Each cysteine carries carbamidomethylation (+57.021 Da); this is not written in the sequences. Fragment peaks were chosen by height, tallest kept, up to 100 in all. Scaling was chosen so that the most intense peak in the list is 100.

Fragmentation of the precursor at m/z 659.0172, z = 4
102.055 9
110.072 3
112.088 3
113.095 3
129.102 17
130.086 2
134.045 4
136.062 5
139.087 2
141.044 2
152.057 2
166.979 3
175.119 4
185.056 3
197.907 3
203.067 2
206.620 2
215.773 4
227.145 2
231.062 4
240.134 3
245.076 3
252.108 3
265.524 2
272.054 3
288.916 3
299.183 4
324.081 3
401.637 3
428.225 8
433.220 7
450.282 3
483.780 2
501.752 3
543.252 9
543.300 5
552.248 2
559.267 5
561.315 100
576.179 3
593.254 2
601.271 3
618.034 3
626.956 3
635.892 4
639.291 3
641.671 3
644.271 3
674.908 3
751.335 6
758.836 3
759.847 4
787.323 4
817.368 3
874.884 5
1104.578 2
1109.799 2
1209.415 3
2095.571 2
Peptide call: unknown
Observed mass: 2632.040 Da

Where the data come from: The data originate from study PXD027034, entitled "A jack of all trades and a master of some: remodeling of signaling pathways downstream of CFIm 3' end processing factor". The sample under study is from Homo sapiens. Experimental condition: material: cultured cells (cell line). The experiment used Q Exactive HF as its mass spectrometer.